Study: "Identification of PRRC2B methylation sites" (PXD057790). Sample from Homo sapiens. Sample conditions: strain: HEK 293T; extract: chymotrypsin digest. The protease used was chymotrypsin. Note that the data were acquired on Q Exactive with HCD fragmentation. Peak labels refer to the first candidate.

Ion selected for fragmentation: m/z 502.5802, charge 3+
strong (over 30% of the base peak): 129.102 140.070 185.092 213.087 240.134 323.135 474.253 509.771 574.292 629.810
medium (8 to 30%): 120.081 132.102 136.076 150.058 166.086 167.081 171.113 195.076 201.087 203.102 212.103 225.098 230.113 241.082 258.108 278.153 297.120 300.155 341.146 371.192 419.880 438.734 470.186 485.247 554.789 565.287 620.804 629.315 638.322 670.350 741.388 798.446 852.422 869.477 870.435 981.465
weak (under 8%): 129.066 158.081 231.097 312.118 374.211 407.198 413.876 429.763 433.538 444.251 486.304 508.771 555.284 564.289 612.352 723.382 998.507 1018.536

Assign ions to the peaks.
150.058 y1 +M
278.153 y2 +K
407.198 y3 +E
374.211 y6++ +RAI
438.734 y7++ +E
474.253 y8++ +A
1018.536 y9 +A
509.771 y9++
574.292 y10++ +E
638.322 y11++ +Q
231.097 b2 +ET
565.287 y10-H2O++
629.315 y11-H2O++
629.810 y11-NH3++
213.087 b2-H2O
341.146 b3-H2O
470.186 b4-H2O
203.102 a2

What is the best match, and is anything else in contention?
ETQEAAERAIEKM
Confidence: very high, 99%
Competing matches: n/a

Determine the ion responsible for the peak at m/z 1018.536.
The ion observed at m/z 1018.536 is y9. It represents the last 9 residues (AAERAIEKM), charge 1+.

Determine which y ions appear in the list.
y1, y2, y3, y6, y7, y8, y9, y10 and y11.